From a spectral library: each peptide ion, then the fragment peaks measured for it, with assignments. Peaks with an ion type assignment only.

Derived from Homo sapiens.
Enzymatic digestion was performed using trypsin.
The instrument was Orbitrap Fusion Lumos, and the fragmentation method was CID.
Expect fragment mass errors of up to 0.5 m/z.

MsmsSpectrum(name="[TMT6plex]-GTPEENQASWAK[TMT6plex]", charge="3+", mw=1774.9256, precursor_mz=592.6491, peakList=[(1125.6, 117, "b9-H2O"), (1056.5, 59, "b8"), (791.5, 52, "y5"), (774.5, 103, "y5-NH3"), (720.5, 261, "y4"), (701.0, 902, "b11 2+"), (665.3, 68, "b10 2+"), (656.5, 999, "b10-H2O 2+"), (646.4, 116, "y9 2+"), (633.5, 242, "y3"), (586.7, 78, "p-H2O 3+"), (572.4, 302, "b9 2+"), (563.4, 125, "b9-H2O 2+"), (528.9, 614, "b8 2+"), (493.2, 237, "b7 2+"), (447.3, 713, "y2"), (376.3, 676, "y1")])
ID confidence: very high

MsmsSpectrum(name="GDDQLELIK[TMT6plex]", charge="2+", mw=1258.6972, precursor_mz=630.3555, peakList=[(885.5, 33, "b8 M+1"), (884.5, 720, "b8"), (866.5, 97, "b8-H2O"), (856.5, 28, "a8"), (844.7, 82, "y5"), (771.5, 370, "b7"), (753.5, 78, "b7-H2O"), (731.6, 321, "y4"), (658.4, 132, "b6"), (641.3, 40, "b6-NH3"), (640.4, 40, "b6-H2O"), (621.5, 49, "p-H2O 2+"), (603.5, 11, "y3 M+1"), (602.6, 311, "y3"), (529.3, 132, "b5"), (512.3, 69, "b5-NH3"), (511.3, 24, "b5-H2O"), (489.4, 581, "y2"), (416.2, 20, "b4"), (376.3, 999, "y1")])
ID confidence: very high

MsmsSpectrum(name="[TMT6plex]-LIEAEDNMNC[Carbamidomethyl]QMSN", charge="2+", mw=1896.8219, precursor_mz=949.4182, peakList=[(1678.9, 224, "b12"), (1555.7, 156, "y13"), (1547.7, 582, "b11"), (1442.6, 283, "y12"), (1419.7, 609, "b10"), (1313.5, 350, "y11"), (1259.7, 772, "b9"), (1145.7, 999, "b8"), (1113.4, 312, "y9"), (1014.7, 377, "b7"), (998.4, 190, "y8"), (900.6, 329, "b6"), (883.5, 934, "b6-NH3"), (785.6, 644, "b5"), (753.4, 415, "y6"), (656.5, 238, "b4"), (639.3, 266, "y5"), (621.3, 125, "y5-H2O"), (585.5, 431, "b3"), (479.3, 156, "y4"), (456.4, 312, "b2")])
ID confidence: very high